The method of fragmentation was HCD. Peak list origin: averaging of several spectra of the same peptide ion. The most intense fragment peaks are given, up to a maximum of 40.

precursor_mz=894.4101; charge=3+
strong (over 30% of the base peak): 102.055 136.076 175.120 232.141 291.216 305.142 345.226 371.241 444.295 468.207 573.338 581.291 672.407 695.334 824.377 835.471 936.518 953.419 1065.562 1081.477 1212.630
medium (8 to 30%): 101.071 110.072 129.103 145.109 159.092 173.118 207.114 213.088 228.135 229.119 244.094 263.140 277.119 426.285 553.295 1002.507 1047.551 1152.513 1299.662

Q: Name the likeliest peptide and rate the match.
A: [+144.1021]-C[+57.0215]YLNEEQADDSFETYVEVLGR (prob. 99%)

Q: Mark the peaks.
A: immonium Y 136.076, b5 824.377, y8 936.518, b3 581.291, b4 695.334, y6 672.407, y9 1065.562, b6 953.419, y5 573.338, y7 835.471, y2 232.141, b2 468.207, y4 444.295, y3 345.226, y1 175.120, b7 1081.477, y10 1212.630, b1 305.142, immonium E 102.055, internal VE 229.119, cleaved tag 145.109, y3^2+ 173.118, y11 1299.662, y4-18 426.285, internal YV 263.140, internal FE 277.119, a3 553.295, immonium Q 101.071, internal LN 228.135, internal NE 244.094, y9-18 1047.551, b8 1152.513

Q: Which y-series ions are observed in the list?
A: y1, y2, y3, y4, y5, y6, y7, y8, y9, y10 and y11.

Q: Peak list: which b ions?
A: b1, b2, b3, b4, b5, b6, b7 and b8.